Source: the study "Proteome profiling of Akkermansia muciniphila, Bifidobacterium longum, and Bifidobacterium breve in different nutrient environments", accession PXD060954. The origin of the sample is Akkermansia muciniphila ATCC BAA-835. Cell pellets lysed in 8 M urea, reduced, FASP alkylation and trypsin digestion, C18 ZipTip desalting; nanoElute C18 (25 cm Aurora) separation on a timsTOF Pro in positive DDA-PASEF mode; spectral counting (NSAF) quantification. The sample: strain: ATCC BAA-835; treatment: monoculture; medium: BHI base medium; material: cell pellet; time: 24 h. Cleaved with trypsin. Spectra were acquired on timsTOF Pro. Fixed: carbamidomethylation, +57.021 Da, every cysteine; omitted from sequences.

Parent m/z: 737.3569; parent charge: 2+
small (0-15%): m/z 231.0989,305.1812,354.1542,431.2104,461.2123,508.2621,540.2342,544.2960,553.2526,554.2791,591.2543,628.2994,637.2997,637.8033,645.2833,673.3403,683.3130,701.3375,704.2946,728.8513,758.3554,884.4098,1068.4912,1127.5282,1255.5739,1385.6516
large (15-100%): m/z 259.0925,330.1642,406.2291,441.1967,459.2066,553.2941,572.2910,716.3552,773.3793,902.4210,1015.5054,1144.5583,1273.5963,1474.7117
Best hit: SLEEIEGYFTTGK, 99%
PTMs: none
Molecular formula: C66H100N14O24
Calculated monoisotopic mass: 1472.7035 Da
Precursor mass error: -2.9 ppm
Intensity explained: 90%
Cleavages seen: 9 of 12
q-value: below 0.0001
Precursor neutral mass: 1472.699 Da
Interpreted peaks: 305.1812 [y3]; 406.2291 [y4]; 553.2941 [y5]; 716.3552 [y6]; 773.3793 [y7]; 902.4210 [y8]; 1015.5054 [y9]; 508.2621 [y9(2+)]; 1144.5583 [y10]; 1273.5963 [y11]; 637.2997 [y11(2+)]; 330.1642 [b3]; 459.2066 [b4]; 572.2910 [b5]; 701.3375 [b6]; 758.3554 [b7]; 1068.4912 [b9]; 884.4098 [y8-H2O]; 1127.5282 [y10-NH3]; 1255.5739 [y11-H2O]; 628.2994 [y11-H2O(2+)]; 441.1967 [b4-H2O]; 554.2791 [b5-H2O]; 683.3130 [b6-H2O]; 431.2104 [a4]; 544.2960 [a5]; 673.3403 [a6]; 728.8513 [p-NH3(2+)]; 231.0989 [internal EE-CO]; 259.0925 [internal EE]; 637.8033 [y11(2+) iso1]